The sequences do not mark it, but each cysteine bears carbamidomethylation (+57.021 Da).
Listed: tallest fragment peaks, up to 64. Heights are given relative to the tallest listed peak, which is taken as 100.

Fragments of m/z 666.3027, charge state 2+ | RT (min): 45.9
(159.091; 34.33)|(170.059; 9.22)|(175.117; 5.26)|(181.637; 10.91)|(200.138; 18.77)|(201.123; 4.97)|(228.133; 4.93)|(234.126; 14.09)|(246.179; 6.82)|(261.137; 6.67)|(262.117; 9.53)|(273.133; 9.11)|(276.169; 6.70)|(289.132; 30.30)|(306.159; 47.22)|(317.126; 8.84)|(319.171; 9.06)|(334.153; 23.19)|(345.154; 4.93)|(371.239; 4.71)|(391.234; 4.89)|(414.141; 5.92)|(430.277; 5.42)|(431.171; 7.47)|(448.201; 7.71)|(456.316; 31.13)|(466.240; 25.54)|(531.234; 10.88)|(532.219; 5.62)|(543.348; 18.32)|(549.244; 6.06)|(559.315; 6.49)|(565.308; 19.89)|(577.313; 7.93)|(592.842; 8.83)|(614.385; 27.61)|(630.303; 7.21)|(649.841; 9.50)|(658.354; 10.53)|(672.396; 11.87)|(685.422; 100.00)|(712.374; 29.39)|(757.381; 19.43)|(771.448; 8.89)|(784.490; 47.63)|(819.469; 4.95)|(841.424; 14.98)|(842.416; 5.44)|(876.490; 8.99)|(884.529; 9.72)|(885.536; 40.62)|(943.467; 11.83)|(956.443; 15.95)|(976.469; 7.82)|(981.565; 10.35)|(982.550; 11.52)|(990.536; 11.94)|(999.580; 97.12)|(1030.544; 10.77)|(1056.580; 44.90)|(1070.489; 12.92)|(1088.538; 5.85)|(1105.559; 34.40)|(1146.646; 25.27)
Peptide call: GGFNDEFVFSGR (90%)
Mods: none | Calculated mass: 1330.5942 Da | Share of listed intensity explained: 14% | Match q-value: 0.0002 | Source protein: Aspartyl aminopeptidase 4 (APE4, P38821) | Location: 260-271 | Organism: Saccharomyces cerevisiae | Measured neutral mass: 1330.591 Da | Peptide ends: one end was not made by the enzyme | Residues the ladder does not order: G1-F3, S10-G11
Interpreted peaks:
175.117: y1
234.126: a3
262.117: b3
319.171: y3
466.240: y4
565.308: y5
712.374: y6
841.424: y7
956.443: y8
1070.489: y9

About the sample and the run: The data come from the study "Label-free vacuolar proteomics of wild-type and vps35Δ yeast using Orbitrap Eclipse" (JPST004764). The biological material was derived from Saccharomyces cerevisiae. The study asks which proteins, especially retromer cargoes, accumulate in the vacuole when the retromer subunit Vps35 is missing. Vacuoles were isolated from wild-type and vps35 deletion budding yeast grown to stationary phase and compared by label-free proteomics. Experimental condition: strain: BY4741; material: isolated vacuoles; genotype: wild type; time: stationary phase. Digestion of the proteins employed trypsin. The fragmentation method was HCD, and the measurements were made on Orbitrap Eclipse.